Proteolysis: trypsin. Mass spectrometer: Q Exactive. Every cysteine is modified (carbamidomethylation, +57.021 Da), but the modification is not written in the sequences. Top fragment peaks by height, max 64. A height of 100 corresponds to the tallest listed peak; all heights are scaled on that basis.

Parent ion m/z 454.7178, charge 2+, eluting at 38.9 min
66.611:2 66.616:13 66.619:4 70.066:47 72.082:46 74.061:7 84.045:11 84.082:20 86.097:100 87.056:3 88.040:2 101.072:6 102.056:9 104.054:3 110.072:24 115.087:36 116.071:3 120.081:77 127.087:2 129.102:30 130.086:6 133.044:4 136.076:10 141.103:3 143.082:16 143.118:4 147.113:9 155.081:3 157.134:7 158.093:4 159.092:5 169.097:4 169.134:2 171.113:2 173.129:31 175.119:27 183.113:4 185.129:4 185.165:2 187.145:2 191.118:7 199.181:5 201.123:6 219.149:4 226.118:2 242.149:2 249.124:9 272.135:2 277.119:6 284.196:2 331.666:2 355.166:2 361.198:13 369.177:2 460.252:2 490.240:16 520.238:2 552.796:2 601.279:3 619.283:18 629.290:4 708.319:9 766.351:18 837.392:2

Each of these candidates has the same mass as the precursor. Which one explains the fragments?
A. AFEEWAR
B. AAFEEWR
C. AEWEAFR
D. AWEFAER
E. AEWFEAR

AAFEEWR, choice B. How many b and y ions does each candidate match? 2 for A, 7 for B, 2 for C, 2 for D and 2 for E.

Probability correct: 0.99
Matched peaks:
- 84.045: Imm-E-H2O
- 102.056: Imm-E
- 115.087: a2
- 120.081: Imm-F
- 143.082: b2
- 158.093: y1-NH3
- 159.092: Imm-W
- 175.119: y1
- 361.198: y2
- 490.240: y3
- 619.283: y4
- 766.351: y5
- 837.392: y6